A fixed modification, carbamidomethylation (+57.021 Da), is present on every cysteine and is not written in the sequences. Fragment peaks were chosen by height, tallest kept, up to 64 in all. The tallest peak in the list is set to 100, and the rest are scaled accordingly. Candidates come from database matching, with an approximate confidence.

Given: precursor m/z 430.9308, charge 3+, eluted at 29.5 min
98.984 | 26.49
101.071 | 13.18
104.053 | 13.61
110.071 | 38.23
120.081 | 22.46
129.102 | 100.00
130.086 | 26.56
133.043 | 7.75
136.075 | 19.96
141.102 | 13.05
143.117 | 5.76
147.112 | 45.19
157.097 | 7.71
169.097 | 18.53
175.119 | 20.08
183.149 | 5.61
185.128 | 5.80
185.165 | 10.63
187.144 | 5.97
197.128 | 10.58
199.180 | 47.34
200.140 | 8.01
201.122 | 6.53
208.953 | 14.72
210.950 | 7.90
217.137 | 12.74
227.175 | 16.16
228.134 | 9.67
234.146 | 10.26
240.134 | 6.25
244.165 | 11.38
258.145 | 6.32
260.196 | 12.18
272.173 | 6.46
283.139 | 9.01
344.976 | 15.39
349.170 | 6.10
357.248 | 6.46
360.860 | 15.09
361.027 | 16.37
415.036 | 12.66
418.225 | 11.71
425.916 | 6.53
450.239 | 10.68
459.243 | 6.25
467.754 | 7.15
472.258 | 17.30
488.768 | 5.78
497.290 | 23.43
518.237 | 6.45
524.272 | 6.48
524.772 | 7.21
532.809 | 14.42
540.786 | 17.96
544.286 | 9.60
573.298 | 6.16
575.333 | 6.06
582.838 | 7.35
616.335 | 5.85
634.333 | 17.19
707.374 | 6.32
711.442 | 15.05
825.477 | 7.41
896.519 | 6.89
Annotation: 129.10 = y1-H2O; 130.09 = y1-NH3; 147.11 = y1; 199.18 = a2; 227.18 = b2; 240.13 = int. APA; 260.20 = y2; 283.14 = int. PAN; 357.25 = y3; 488.77 = y9-NH3^2; 497.29 = y9^2; 532.81 = y10^2; 711.44 = y6; 825.48 = y7; 896.52 = y8
Shortlist:
1. IIAPANPEKPIK - 99%
Modified residues: none | Molecular formula: C60H103N15O16 | Calculated mass: 1289.7707 Da | Precursor error: -0.1 ppm | Share of listed intensity explained: 38% | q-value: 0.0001 | Taxon: Nasonia vitripennis | Observed mass: 1289.771 Da | Stretches of unproven order: P7-K9

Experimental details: Species: Nasonia vitripennis. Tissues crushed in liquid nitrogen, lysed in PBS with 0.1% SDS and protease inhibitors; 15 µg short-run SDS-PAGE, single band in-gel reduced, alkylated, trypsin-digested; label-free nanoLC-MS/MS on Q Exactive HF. Enzyme used for proteolysis: trypsin. Mass spectrometer used: Q Exactive HF.